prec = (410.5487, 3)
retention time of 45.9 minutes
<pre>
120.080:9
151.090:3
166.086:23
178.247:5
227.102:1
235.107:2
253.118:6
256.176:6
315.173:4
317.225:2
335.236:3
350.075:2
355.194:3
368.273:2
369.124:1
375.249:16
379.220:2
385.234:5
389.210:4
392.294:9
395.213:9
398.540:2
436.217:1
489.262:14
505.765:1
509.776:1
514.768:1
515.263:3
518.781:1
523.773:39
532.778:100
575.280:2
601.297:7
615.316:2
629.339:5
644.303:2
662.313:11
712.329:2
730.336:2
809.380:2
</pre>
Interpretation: RVFPEKGYSF
Probability correct: 99%
Modified residues: none | Molecular formula: C59H84N14O15 | Theoretical neutral mass: 1228.6241 Da | Bonds covered: 6 of 9 | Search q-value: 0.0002 | Taxon: Homo sapiens | Neutral mass: 1228.624 Da | Order not shown by the fragments: R1-V2, F3-P4, G7-Y8
Ions assigned: 166.086 -> y1+ | 253.118 -> y2+ | 601.297 -> y5+ | 730.336 -> y6+ | 256.176 -> b2+ | 629.339 -> b5+ | 315.173 -> b5++ | 379.220 -> b6++ | 489.262 -> b8++ | 532.778 -> b9++ | 235.107 -> y2-H2O+ | 712.329 -> y6-H2O+ | 809.380 -> y7-H2O+ | 120.080 -> b2-NH3++ | 385.234 -> b3-H2O+ | 523.773 -> b9-H2O++ | 375.249 -> a3+ | 615.316 -> parent++ | 227.102 -> PE internal | 355.194 -> PEK internal | 436.217 -> KGYS internal | 575.280 -> PEKGY internal | 662.313 -> PEKGYS internal

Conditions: Sample: Homo sapiens. The sample: material: CD34-enriched hematopoietic progenitor cells from mobilized blood; clinical group: benign (no hematological malignancy); extract: HLA class I peptides (W6/32 immunoaffinity); method: nano-LC-MS/MS, Orbitrap Fusion Lumos, CID, positive. Proteolytic digestion was not part of the sample preparation. Fragmentation | CID.